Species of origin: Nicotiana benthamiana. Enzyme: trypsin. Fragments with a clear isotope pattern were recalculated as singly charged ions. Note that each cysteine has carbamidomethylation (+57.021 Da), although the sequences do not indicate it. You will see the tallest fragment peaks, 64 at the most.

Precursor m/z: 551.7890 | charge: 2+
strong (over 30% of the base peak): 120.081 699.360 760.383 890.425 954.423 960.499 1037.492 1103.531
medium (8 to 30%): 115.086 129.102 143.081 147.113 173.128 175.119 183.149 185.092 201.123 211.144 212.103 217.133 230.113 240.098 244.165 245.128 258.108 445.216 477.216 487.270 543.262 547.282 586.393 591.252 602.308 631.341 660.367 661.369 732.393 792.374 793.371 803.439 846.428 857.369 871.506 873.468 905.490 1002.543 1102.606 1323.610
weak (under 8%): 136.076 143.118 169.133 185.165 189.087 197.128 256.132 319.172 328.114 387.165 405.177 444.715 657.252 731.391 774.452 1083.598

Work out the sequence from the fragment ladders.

The precursor at m/z 551.7890, charge 2+, has a neutral mass of 1101.563 Da.

y ions in order from the C-terminus, measured from water plus a proton (19.018):
y1 175.119: +156.101 = R
y? 631.341: +456.222 = residues left unassigned
y? 760.383: +129.042 = E
y? 873.468: +113.085 = L/I
y? 960.499: +87.031 = S
Last y ion to whole peptide (MH+): 142.07 = a gap consistent with A + A

b-ion ladder, read starting at the N-terminus, from a single proton (1.007):
b2 143.081: +142.074 = a gap consistent with A + A
b3 230.113: +87.032 = S

Putting the steps together: {142.074}SLE{456.222}R. This is not a full sequence. Read L as L or I.

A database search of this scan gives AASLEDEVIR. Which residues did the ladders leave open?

AA weighs 142.074, for the gap of 142.074.
DEVI weighs 456.222, for the gap of 456.222.
Its calculated mass is 1101.567 Da, and the precursor gives 1101.563.

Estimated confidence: 0.99
Ion assignments: 115.086 [a2]; 143.081 [b2]; 175.119 [y1]; 212.103 [b3-H2O]; 230.113 [b3]; 631.341 [y5]; 760.383 [y6]; 873.468 [y7]; 960.499 [y8]